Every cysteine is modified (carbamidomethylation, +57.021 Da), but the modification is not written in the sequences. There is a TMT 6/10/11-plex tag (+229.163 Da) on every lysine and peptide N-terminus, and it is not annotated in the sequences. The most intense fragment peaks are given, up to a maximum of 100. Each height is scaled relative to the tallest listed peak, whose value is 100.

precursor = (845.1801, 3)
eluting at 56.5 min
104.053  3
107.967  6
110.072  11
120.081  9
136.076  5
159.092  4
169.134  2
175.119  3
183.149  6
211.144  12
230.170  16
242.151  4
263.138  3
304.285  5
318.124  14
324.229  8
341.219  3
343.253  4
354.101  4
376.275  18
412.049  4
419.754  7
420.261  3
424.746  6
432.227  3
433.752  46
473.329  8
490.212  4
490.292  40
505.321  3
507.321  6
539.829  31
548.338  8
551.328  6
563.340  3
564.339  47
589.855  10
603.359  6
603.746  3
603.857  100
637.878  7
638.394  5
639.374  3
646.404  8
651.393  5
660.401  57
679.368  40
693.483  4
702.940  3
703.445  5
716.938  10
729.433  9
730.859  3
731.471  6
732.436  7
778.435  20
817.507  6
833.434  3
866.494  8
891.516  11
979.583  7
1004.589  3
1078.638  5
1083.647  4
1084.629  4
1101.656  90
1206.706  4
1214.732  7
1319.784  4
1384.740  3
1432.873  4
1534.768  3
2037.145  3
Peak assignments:
mz,ion
376.275,y1
507.321,y2
564.339,y3
679.368,y4
778.435,y5
891.516,y6
1004.589,y7
1101.656,y8
551.328,y8²⁺
1214.732,y9
729.433,b5
866.494,b6
433.752,b6²⁺
979.583,b7
490.292,b7²⁺
1078.638,b8
539.829,b8²⁺
1206.706,b9
603.857,b9²⁺
1319.784,b10
660.401,b10²⁺
1432.873,b11
716.938,b11²⁺
1084.629,y8-NH3
424.746,b6-H2O²⁺
651.393,b10-H2O²⁺
183.149,int IP-CO
211.144,int IP
242.151,int QL
324.229,int LIP
341.219,int LVQ
104.053,M immonium
110.072,H immonium
230.170,cleaved tag
Hits:
1) EVLASHLVQLIPILVN[Deamidated]GMK, probability 0.98
Modifications: deamidation on N16; Formula: C111[13C]8H203N25[15N]2O30S; Precursor error: +2.6 ppm; Backbone bonds with an ion: 14 of 18; Source protein: Transportin 2 (Tnpo2, D3ZER6); Location: 289-307; Order not shown by the fragments: E1-S5

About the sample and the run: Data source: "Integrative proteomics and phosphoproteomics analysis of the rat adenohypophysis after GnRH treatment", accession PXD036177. The sample comes from Rattus norvegicus. Sample conditions: material: adenohypophysis; multiplexed conditions: negative control and GnRH (gonadorelin) treated. Proteins were proteolysed with trypsin. Precursors were fragmented using HCD; instrument: Q Exactive HF.